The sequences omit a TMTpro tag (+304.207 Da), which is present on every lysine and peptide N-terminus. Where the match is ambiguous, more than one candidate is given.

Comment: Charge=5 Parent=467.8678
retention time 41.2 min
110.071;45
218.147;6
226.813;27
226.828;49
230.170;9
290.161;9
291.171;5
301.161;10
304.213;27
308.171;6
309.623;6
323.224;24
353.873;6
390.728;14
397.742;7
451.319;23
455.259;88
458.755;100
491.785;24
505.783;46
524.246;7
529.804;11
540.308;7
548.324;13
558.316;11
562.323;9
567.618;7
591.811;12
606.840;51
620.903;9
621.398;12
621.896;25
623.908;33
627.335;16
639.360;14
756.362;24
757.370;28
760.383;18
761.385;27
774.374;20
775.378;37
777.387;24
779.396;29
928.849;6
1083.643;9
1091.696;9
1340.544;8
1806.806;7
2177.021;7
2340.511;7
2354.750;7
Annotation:
- 304.213: y2++
- 529.804: y6++
- 558.316: y7++
- 606.840: y8++
- 397.742: b4++
- 455.259: b5++
- 505.783: b6++
- 562.323: b7++
- 639.360: b9++
- 110.071: imm H
Candidate: RIYGDTIPGHQADKR (prob. 99%)
PTMs: only the fixed ones; Elemental formula: C90[13C]14H169N27[15N]4O29; Mass error: -1.2 ppm; Share of listed intensity explained: 30%; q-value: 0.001; Precursor neutral mass: 2334.303 Da

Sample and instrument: The protein sample was treated with trypsin for digestion. Recorded on Orbitrap Fusion Lumos.